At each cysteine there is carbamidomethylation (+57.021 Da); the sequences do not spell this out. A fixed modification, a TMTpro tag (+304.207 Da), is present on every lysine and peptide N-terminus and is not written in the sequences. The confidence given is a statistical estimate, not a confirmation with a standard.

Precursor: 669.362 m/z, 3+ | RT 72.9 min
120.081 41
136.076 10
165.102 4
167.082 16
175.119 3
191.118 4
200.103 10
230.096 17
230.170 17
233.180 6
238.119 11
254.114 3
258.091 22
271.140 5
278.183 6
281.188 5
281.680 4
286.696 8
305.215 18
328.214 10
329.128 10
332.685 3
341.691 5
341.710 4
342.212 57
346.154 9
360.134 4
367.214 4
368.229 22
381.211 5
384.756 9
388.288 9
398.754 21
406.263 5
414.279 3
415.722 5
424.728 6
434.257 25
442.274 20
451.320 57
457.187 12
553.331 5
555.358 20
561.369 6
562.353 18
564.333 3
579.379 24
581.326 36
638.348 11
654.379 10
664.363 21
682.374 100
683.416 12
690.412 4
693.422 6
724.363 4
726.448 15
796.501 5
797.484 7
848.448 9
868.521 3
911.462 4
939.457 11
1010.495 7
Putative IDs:
1) EFTPCAQAAFQK (firm)
Elemental formula: C78[13C]14H142N18[15N]4O25S
Matched intensity: 58%
Bonds covered: 10 of 11
Measured neutral mass: 2005.064 Da
Peaks accounted for: Imm-F (120.081); internal AQ (200.103); internal PC-CO (230.096); internal PC (258.091); internal AQA (271.140); y_2-NH3++ (281.680); cleaved tag (305.215); internal PCA (329.128); internal CAQ (360.134); a_1 (406.263); b_1 (434.257); y_1 (451.320); internal PCAQ (457.187); a_2 (553.331); y_2-H2O (561.369); y_2-NH3 (562.353); y_2 (579.379); b_2 (581.326); a_3 (654.379); b_3-H2O (664.363); b_3 (682.374); y_3 (726.448); y_4 (797.484); y_5 (868.521); a_5 (911.462); b_5 (939.457); b_6 (1010.495)

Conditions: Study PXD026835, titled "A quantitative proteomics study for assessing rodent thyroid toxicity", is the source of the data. Organism(s): Rattus norvegicus. Male Wistar rats were fed the direct thyroid toxicant propylthiouracil or the indirect toxicant phenytoin at two doses for 2 or 4 weeks, or 4 weeks plus 2 weeks recovery, with vehicle-diet controls, to study thyroid toxicity by multi-omics. Liver and thyroid proteomes were measured in TMTpro 16-plex mixes, each combining treatment groups, controls and a pooled reference. The runs here are the two fractions of one liver TMT mix. The sample: strain: Wistar (RjHan:WI), male; material: liver; fraction: 1. Digest: trypsin. Spectra were recorded on Q Exactive HF using HCD fragmentation.